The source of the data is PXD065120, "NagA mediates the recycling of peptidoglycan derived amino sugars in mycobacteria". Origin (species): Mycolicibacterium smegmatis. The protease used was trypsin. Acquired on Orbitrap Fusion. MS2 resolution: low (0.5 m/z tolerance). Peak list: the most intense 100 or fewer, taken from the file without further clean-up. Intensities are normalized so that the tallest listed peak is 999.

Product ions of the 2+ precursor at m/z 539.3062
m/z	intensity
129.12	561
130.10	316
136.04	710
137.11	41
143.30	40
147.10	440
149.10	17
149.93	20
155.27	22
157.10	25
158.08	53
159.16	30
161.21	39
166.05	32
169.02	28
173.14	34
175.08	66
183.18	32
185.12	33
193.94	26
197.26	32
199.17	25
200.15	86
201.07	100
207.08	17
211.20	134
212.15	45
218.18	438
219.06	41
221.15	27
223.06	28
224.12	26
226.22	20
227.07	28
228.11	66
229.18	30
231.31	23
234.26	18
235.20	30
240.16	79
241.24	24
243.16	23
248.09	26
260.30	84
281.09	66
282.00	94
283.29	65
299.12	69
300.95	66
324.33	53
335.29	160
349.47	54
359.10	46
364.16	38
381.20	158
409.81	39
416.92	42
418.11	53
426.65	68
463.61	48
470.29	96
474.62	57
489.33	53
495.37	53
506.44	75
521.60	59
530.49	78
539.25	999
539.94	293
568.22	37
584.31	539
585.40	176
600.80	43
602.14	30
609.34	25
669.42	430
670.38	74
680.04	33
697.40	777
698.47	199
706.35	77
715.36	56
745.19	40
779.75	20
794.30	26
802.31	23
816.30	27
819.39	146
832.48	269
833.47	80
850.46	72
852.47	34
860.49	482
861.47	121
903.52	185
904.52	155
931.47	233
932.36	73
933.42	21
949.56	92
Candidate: ARIENIYAK (0.99)
Mods: none | Formula: C48H80N14O14 | Precursor error: +0.0 ppm | Share of listed intensity explained: 52% | Cleavages seen: 6 of 8 | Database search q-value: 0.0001
Ions assigned:
mz,ion
697.40,b6+
136.04,immonium Y
129.12,y1-H2O+
584.31,b5+
860.49,b7+
147.10,y1+
218.18,y2+
832.48,y7-H2O+ or a7+
931.47,b8+
698.47,b6+ iso1
903.52,a8+
585.40,b5+ iso1
381.20,y3+
211.20,b2-NH3+
861.47,b7+ iso1
201.07,y2-NH3+
470.29,b4+
200.15,a2+ or y2-H2O+
530.49,parent-H2O++
932.36,b8+ iso1
850.46,y7+
228.11,b2+
364.16,y3-NH3+